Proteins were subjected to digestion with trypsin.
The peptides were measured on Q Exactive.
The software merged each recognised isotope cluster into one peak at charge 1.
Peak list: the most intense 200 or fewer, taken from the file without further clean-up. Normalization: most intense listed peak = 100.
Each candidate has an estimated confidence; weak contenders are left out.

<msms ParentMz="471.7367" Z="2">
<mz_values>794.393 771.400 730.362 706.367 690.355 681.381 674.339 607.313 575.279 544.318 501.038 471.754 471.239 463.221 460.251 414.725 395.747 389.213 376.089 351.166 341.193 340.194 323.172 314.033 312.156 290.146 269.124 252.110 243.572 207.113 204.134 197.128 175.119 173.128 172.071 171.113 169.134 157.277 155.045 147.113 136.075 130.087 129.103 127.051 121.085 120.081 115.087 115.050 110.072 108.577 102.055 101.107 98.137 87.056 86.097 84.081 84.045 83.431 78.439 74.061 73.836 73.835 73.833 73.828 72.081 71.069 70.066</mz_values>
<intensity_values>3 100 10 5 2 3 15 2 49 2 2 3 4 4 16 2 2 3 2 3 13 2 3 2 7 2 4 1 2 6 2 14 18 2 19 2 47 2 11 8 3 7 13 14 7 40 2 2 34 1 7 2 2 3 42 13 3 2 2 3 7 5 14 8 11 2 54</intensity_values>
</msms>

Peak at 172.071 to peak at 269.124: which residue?
Subtraction gives 97.053, which matches the residue mass of proline (P) (97.053).

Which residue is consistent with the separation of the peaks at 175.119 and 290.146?
Observed difference: 115.027. Matching residue: aspartate (D). Residue mass: 115.027.

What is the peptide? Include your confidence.
  GNPVDAVDR, 99%

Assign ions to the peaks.
70.07 Imm-P | 71.07 Imm-P isotope | 72.08 Imm-V | 87.06 Imm-N | 155.05 b2-NH3 | 169.13 internal PV-CO | 171.11 internal AV | 172.07 b2 | 175.12 y1 | 197.13 internal PV | 269.12 b3 | 290.15 y2 | 312.16 internal PVD | 351.17 b4-NH3 | 389.21 y3 | 460.25 y4 | 463.22 prec-NH3++ | 575.28 y5 | 771.40 y7

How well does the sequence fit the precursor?
By calculation the m/z is 471.7356, which means an error of +2.3 ppm.